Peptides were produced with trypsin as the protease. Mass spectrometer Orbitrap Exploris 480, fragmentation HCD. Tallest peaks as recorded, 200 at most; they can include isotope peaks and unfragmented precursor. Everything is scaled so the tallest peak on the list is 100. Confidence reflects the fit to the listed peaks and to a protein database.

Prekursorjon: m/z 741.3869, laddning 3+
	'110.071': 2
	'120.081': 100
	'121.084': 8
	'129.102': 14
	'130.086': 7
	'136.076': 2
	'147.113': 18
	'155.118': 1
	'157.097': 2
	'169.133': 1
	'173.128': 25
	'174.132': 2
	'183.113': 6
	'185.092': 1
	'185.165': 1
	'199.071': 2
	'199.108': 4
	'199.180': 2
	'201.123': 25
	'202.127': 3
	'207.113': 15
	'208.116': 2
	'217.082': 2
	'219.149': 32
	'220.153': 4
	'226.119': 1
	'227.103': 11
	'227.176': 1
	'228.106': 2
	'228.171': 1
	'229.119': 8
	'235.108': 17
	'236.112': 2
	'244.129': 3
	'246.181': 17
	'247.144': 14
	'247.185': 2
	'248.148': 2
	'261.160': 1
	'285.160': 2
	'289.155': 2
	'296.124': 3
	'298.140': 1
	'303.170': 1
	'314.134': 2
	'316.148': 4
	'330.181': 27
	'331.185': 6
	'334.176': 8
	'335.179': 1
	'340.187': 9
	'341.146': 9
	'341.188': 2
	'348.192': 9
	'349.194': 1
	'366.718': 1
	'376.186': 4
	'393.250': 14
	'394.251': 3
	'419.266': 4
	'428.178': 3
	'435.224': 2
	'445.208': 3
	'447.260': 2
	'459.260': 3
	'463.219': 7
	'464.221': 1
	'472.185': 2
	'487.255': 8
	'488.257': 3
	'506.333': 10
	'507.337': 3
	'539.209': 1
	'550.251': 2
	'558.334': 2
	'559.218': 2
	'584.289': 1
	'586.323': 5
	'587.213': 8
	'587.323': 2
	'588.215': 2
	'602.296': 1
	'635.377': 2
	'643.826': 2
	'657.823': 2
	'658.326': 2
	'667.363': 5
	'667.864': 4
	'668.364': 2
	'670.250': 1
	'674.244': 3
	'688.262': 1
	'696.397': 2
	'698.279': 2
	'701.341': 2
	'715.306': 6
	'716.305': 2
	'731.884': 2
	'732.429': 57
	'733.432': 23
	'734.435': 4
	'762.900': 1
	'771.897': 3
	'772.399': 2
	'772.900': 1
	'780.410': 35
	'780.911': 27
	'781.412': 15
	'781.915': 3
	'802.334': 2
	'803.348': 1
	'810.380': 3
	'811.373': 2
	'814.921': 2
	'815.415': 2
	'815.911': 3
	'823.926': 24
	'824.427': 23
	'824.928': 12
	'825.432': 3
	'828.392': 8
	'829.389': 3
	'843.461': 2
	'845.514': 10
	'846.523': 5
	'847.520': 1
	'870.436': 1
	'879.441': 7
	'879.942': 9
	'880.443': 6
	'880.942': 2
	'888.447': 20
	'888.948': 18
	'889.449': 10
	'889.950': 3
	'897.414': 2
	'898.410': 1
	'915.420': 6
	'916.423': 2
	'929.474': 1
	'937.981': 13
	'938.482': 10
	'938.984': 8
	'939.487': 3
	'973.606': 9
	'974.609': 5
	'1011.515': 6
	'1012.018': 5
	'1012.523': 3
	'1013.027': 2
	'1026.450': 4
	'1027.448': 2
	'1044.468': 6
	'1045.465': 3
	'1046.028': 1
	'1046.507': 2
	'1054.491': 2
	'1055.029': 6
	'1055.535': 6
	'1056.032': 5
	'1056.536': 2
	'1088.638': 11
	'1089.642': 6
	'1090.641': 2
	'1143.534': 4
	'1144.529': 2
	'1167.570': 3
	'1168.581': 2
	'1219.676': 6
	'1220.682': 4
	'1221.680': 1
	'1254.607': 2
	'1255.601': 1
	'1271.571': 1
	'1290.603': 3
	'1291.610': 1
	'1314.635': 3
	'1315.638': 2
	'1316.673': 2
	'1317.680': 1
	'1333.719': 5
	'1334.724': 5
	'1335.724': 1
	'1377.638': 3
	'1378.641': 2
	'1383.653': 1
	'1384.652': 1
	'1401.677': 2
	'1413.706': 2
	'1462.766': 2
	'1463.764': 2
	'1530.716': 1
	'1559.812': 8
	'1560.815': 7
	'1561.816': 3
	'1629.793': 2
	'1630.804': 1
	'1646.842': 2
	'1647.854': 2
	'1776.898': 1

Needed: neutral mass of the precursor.
Evaluating 3 × (m/z − 1.00728) gives 2221.139 Da.

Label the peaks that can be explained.
y1 +K at 147.11, y2 +V at 246.18, y3 +F at 393.25, y4 +L at 506.33, y5 +E at 635.38, y6 +P at 732.43, y6 2+ at 366.72, y7 +I at 845.51, y8 +K at 973.61, y9 +D at 1088.64, y10 +M at 1219.68, y11 +N at 1333.72, y11 2+ at 667.36, y12 +E at 1462.77, y12 2+ at 731.88, y13 +P at 1559.81, y13 2+ at 780.41, y14 +S at 1646.84, y14 2+ at 823.93, y15 2+ +E at 888.45, y16 2+ +V at 937.98, y17 2+ +F at 1011.52, y18 2+ +S at 1055.03, b2 +IS at 201.12, b3 +F at 348.19, b4 +V at 447.26, b12 at 1377.64, y1-H2O at 129.10, y1-NH3 at 130.09, y2-H2O at 228.17, y13-NH3 2+ at 771.90, y14-H2O 2+ at 814.92, y15-H2O 2+ at 879.44, y15-NH3 2+ at 879.94, y16-NH3 2+ at 929.47, y18-H2O 2+ at 1046.03, b2-H2O at 183.11, b3-H2O at 330.18, a2 at 173.13, a4 at 419.27, int(SP-CO) at 157.10, int(SP) at 185.09, int(ES-H2O) at 199.07, int(PE-CO) at 199.11, int(SF-CO) at 207.11, int(ES) at 217.08, int(FV-CO) at 219.15, int(PE) at 227.10, int(VE) at 229.12, int(SF) at 235.11, int(DK) at 244.13, int(FV) at 247.14, int(LF) at 261.16, int(ESP-H2O) at 296.12, int(VES-H2O) at 298.14, int(ESP) at 314.13, int(VES) at 316.15, int(SFV) at 334.18, int(IPE) at 340.19, int(PEN) at 341.15, int(FVE) at 376.19, int(SPEN) at 428.18, int(SFVE) at 463.22, int(PENM) at 472.19, int(PELF) at 487.26, int(MDKI) at 488.26, int(PELFV) at 586.32, int(PENMD) at 587.21, int(PENMDK) at 715.31, immonium F at 120.08, immonium F iso1 at 121.08, a2 iso1 at 174.13, b2 iso1 at 202.13, int(SF-CO) iso1 at 208.12, int(FV-CO) iso1 at 220.15, int(PE) iso1 at 228.11, int(SF) iso1 at 236.11, y2 iso1 at 247.19, int(FV) iso1 at 248.15, b3-H2O iso1 at 331.19, int(SFV) iso1 at 335.18, int(IPE) iso1 at 341.19, b3 iso1 at 349.19, y3 iso1 at 394.25, int(SFVE) iso1 at 464.22, y4 iso1 at 507.34, int(PELFV) iso1 at 587.32, int(PENMD) iso1 at 588.22, y11 2+ iso1 at 667.86, y11 2+ iso2 at 668.36, int(PENMDK) iso1 at 716.31, y6 iso1 at 733.43, y6 iso2 at 734.44, y13-NH3 2+ iso1 at 772.40, y13-NH3 2+ iso2 at 772.90, y13 2+ iso1 at 780.91, y13 2+ iso2 at 781.41, y13 2+ iso3 at 781.92, y14 2+ iso1 at 824.43, y14 2+ iso2 at 824.93, y14 2+ iso3 at 825.43, y7 iso1 at 846.52, y7 iso2 at 847.52, y15-NH3 2+ iso1 at 880.44, y15-NH3 2+ iso2 at 880.94, y15 2+ iso1 at 888.95, y15 2+ iso2 at 889.45, y15 2+ iso3 at 889.95, y16 2+ iso1 at 938.48, y16 2+ iso2 at 938.98, y16 2+ iso3 at 939.49, y8 iso1 at 974.61, y17 2+ iso1 at 1012.02, y17 2+ iso2 at 1012.52, y17 2+ iso3 at 1013.03, y18 2+ iso1 at 1055.54, y18 2+ iso2 at 1056.03, y18 2+ iso3 at 1056.54, y9 iso1 at 1089.64, y9 iso2 at 1090.64, y10 iso1 at 1220.68, y10 iso2 at 1221.68, y11 iso1 at 1334.72, y11 iso2 at 1335.72, b12 iso1 at 1378.64, y12 iso1 at 1463.76, y13 iso1 at 1560.82, y13 iso2 at 1561.82, y14 iso1 at 1647.85

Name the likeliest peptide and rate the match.
ISFVESPENMDKIPELFVK [99%]

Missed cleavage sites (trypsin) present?
1 missed, following K12.

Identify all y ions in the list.
y1, y2, y3, y4, y5, y6, y7, y8, y9, y10, y11, y12, y13, y14, y15, y16, y17 and y18.

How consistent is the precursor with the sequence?
The theoretical m/z is 741.3853, which gives an error of +2.2 ppm.